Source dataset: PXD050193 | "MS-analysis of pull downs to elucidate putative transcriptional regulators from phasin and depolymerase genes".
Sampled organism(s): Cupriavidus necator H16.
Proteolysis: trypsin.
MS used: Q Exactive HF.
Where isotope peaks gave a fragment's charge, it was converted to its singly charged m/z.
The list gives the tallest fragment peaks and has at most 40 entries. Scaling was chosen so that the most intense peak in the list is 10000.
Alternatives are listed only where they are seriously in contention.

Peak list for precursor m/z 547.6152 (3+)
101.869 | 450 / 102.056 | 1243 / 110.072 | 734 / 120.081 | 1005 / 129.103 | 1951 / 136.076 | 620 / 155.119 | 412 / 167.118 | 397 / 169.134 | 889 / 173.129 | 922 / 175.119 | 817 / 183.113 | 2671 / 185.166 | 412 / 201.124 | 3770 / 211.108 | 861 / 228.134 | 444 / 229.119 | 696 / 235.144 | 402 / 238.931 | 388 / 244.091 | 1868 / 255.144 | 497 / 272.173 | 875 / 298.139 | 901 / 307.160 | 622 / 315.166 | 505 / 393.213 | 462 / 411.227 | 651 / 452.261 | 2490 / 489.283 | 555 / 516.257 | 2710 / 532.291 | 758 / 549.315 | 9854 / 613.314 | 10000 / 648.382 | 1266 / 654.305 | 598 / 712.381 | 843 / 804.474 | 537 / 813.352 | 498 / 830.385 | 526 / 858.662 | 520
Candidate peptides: {"EVSLNETGVVPPM[Oxidation]PR": "near certain, 99%"}
Elemental formula: C70H117N19O24S
Precursor mass error: -0.1 ppm
From protein: DUF541 domain-containing protein (H16_A2977, Q0K7G8)
Location: 181-195
Taxon: Cupriavidus necator
Measured neutral mass: 1639.824 Da
Residues the ladder does not order: E1-V2, S3-G8, P12-M13
Marked peaks: 102.056 -> a1 | 175.119 -> y1 | 201.124 -> a2 | 211.108 -> b2-H2O | 228.134 -> internal LN | 229.119 -> b2 | 244.091 -> internal NE | 255.144 -> y2-NH3 | 272.173 -> y2 | 298.139 -> b3-H2O | 307.160 -> y5 2+ | 315.166 -> internal SLN | 411.227 -> b4-H2O | 452.261 -> y4-CH4SO | 516.257 -> y4 | 549.315 -> y5-CH4SO | 613.314 -> y5 | 648.382 -> y6-CH4SO | 654.305 -> b6-H2O | 712.381 -> y6 | 804.474 -> y8-CH4SO | 813.352 -> b8-NH3 | 830.385 -> b8